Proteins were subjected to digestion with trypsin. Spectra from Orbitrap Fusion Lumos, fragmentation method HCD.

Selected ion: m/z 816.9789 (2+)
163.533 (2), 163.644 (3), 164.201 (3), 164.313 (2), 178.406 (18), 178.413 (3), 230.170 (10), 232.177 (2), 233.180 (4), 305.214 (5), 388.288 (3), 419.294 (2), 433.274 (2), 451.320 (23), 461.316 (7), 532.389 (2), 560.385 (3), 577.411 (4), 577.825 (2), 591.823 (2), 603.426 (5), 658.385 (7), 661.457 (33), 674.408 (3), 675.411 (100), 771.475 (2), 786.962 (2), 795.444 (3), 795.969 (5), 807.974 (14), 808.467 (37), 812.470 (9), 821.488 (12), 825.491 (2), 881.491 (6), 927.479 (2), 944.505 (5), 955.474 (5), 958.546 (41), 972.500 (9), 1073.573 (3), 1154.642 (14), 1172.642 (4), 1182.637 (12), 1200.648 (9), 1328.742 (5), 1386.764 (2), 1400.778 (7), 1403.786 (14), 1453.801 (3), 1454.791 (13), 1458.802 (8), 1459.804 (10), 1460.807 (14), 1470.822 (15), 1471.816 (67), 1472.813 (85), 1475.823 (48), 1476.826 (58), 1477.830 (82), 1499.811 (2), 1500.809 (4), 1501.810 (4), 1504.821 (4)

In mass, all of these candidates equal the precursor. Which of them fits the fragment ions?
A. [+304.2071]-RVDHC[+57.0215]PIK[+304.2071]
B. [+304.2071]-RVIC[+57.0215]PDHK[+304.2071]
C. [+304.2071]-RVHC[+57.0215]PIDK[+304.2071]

A fits best. The matched b and y ions number 13 for A, 7 for B and 7 for C.

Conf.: 99%
Fragment ions: 675.41 -> b3, 958.55 -> y5, 808.47 -> parent-NH3++, 661.46 -> y3, 451.32 -> y1, 807.97 -> parent-H2O++, 1154.64 -> y7-H2O, 1182.64 -> b7, 821.49 -> y4, 812.47 -> b4, 972.50 -> b5, 658.39 -> b3-NH3, 461.32 -> b1, 305.21 -> whole tag, 944.51 -> a5, 955.47 -> b5-NH3, 1172.64 -> y7, 560.39 -> b2, 795.44 -> b4-NH3, 1073.57 -> y6, 577.83 -> y7-H2O++, 591.82 -> b7++, 532.39 -> a2